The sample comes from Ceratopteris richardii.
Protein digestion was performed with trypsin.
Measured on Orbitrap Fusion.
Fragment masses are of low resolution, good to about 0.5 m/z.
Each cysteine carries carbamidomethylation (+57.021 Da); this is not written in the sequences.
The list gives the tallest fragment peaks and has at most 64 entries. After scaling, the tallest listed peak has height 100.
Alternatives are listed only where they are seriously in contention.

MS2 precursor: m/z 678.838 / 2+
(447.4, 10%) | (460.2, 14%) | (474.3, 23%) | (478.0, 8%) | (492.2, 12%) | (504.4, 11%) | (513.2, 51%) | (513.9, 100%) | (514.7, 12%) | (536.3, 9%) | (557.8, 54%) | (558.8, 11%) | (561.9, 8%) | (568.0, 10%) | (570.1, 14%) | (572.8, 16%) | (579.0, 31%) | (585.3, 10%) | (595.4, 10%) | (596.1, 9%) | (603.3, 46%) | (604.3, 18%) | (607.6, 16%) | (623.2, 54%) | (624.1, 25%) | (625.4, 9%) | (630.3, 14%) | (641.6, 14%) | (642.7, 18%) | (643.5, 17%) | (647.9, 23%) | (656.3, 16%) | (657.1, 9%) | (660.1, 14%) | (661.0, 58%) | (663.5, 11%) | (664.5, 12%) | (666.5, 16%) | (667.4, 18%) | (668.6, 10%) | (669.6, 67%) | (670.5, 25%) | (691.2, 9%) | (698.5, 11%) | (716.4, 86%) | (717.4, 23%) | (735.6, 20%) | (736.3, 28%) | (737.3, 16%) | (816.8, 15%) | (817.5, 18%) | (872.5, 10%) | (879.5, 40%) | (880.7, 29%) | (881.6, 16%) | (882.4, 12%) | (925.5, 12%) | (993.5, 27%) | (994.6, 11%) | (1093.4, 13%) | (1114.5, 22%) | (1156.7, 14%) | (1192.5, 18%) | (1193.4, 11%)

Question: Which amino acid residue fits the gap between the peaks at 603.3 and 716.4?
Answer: The difference is 113.1, which corresponds to leucine or isoleucine (L/I), residue mass 113.1.

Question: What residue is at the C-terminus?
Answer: Lysine, symbol K.

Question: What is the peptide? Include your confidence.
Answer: EAYNYIEDIVK, near certain, 99%

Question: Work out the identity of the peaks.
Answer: 460.2 = b4-18 | 474.3 = y4 | 579.0 = y9^2 | 585.3 = y5-18 | 603.3 = y5 | 604.3 = y5 13C | 623.2 = b5-18 | 624.1 = b5-18 13C | 669.6 = precursor-18^2 | 716.4 = y6 | 717.4 = y6 13C | 736.3 = b6-18 | 879.5 = y7 | 993.5 = y8 | 994.6 = y8 13C | 1093.4 = b9-18 | 1156.7 = y9 | 1192.5 = b10-18 | 1193.4 = b10-18 13C